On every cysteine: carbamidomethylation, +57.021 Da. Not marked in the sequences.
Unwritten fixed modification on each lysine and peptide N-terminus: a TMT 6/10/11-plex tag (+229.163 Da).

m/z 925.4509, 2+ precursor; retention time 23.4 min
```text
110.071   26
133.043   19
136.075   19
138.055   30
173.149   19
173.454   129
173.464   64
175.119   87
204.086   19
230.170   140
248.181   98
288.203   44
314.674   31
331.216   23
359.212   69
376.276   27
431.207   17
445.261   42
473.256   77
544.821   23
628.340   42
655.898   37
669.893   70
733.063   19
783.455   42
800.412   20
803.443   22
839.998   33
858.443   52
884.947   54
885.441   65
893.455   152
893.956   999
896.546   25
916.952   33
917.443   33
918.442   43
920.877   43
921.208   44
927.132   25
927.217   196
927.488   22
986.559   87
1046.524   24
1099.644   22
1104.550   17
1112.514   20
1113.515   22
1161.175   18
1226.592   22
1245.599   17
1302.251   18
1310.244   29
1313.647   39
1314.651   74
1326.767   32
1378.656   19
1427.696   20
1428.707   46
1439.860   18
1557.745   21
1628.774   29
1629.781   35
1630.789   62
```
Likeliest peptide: ENPSM[Oxidation]NEELICLR (0.90)
Modified residues: oxidation on M5
Mass error: -2.2 ppm
Matched intensity: 21%
Cleavages seen: 6 of 12
Protein match: Dynein axonemal heavy chain 1 (DNAH1, Q9P2D7)
Protein's organism: Homo sapiens
Order not fixed by the main ion series: P3-M5, N6-E7, E8-C11
Fragment ions:
133.043 → imm C(cam)
175.119 → y1
230.170 → whole tag
288.203 → y2
331.216 → a1
359.212 → b1
431.207 → y3-NH3
445.261 → a2
473.256 → b2
803.443 → y6
893.455 → p-CH4SO^2+
1046.524 → y8
1313.647 → y11-CH4SO
1427.696 → y12-CH4SO

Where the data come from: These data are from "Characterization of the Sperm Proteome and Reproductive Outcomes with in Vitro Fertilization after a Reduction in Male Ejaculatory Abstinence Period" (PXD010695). Species of origin: Homo sapiens. For digestion, trypsin was used. MS instrument: Orbitrap Fusion | fragmentation: HCD.